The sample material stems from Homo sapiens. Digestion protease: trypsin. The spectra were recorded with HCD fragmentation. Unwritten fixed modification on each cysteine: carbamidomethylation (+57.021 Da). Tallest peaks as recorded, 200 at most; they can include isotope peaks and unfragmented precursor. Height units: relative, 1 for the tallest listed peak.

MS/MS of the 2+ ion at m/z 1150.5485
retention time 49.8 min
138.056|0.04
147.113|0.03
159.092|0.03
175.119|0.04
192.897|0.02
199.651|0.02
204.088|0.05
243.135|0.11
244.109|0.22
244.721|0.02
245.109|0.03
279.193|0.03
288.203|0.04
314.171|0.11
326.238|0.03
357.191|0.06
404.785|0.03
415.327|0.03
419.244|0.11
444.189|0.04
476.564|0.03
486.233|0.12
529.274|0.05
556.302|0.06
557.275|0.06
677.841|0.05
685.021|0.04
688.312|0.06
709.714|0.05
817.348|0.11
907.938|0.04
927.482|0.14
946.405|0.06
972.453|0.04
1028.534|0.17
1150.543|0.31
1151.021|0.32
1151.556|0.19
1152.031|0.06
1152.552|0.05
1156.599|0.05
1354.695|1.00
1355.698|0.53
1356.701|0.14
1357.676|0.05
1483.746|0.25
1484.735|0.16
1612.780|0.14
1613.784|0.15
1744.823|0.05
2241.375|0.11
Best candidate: GWLEAMEEPTQTGSNLHMLR
Certainty: 0.99
Modified residues: none | Calculated monoisotopic mass: 2299.0725 Da | Mass error: +4.3 ppm | Share of listed intensity explained: 73% | Cleavages seen: 14 of 19 | Protein: Cullin-associated NEDD8-dissociated protein 2 (CAND2, O75155) | Taxon: Homo sapiens | Order not shown by the fragments: G1-W2, P9-T10, G13-L16
Matched peaks: imm. W (159.09) | y1 (175.12) | LE internal (243.14) | b2 (244.11) | y2 (288.20) | LEA internal (314.17) | b3 (357.19) | y3 (419.24) | b4 (486.23) | y4 (556.30) | b5 (557.28) | y12++ (677.84) | b6 (688.31) | b7 (817.35) | y16++ (907.94) | y8 (927.48) | b8 (946.41) | y17++ (972.45) | y9 (1028.53) | precursor++ (1150.54) | y10 (1156.60) | y12 (1354.70) | y12 isotope (1355.70) | y12 2nd isotope (1356.70) | y13 (1483.75) | y14 (1612.78) | y14 isotope (1613.78)